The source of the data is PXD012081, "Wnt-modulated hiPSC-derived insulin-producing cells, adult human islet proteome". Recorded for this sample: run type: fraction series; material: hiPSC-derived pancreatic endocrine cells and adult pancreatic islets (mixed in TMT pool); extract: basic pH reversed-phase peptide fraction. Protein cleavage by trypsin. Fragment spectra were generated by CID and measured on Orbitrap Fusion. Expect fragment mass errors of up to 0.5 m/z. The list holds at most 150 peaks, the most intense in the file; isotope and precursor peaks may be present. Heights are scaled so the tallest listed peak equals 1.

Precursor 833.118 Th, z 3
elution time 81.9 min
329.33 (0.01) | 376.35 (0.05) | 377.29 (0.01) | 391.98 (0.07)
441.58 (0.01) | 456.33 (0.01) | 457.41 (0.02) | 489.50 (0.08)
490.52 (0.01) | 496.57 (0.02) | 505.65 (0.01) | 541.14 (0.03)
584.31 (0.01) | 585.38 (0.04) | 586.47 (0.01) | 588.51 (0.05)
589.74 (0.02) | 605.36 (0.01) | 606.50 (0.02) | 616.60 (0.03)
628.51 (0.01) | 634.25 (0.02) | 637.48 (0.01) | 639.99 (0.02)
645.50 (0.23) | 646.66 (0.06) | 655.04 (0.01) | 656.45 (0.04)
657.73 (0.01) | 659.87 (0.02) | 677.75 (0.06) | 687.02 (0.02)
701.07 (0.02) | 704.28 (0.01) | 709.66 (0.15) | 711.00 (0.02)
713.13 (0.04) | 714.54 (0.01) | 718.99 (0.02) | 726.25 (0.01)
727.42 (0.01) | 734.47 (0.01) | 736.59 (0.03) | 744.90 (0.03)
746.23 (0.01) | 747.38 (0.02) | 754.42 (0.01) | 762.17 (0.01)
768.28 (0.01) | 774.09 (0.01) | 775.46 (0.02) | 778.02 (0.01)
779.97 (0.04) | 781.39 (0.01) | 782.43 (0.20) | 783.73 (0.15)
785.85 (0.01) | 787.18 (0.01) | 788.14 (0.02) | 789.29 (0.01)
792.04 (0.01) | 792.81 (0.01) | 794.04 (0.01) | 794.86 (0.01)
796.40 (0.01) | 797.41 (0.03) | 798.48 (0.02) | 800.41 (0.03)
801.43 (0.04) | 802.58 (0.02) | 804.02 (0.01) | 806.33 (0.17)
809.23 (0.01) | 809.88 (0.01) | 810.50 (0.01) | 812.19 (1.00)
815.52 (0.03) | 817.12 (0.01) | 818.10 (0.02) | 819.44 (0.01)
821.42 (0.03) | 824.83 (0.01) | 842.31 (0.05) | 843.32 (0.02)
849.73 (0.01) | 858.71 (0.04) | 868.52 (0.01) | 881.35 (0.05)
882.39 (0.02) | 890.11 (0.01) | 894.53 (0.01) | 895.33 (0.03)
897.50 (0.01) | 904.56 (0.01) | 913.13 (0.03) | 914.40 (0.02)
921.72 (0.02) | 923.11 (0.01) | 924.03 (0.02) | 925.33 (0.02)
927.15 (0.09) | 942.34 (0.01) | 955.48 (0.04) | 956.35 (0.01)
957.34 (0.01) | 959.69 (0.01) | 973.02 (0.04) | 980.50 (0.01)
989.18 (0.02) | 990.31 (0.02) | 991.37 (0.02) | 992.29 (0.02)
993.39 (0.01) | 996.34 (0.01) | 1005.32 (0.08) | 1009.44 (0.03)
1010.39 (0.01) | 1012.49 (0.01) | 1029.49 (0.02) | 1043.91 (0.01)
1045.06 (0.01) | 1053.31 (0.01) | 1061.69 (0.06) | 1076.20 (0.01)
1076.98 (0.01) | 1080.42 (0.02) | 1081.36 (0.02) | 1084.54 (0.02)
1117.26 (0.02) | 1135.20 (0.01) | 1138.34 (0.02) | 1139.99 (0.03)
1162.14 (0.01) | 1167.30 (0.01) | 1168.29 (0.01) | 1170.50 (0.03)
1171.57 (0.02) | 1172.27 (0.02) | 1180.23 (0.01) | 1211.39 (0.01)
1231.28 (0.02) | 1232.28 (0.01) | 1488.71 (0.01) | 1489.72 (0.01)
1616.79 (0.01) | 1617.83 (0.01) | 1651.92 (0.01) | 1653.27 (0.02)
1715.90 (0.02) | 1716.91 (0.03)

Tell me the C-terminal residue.
Residue: lysine (K).

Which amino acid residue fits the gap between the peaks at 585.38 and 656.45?
The spacing of 71.07 matches alanine (A), whose residue mass is 71.04.

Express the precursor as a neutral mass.
2496.332 Da, where the mass equals 3 times (m/z − 1.00728).

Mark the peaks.
376.35 y1 +K[+229.1629]
489.50 y2 +L
588.51 y3 +V
645.50 y4 +G
782.43 y5 +H
391.98 y5^2+
921.72 y14^2+
585.38 b3 +[+229.1629]-VQQ
656.45 b4 +A
842.31 b6 +GE
616.60 b9^2+ +M[+15.9949]QN
709.66 b10^2+ +W
744.90 b11^2+ +A
1715.90 b13 +QV
858.71 b13^2+
927.15 b14^2+ +H
955.48 b15^2+ +G
1005.32 b16^2+ +V
1061.69 b17^2+ +L
377.29 y1 M+1
490.52 y2 M+1
586.47 b3 M+1
646.66 y4 M+1
843.32 b6 M+1
1716.91 b13 M+1

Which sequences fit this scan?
{"[+229.1629]-VQQAGEM[+15.9949]QNWAQVHGVLK[+229.1629]": "high, 99%"}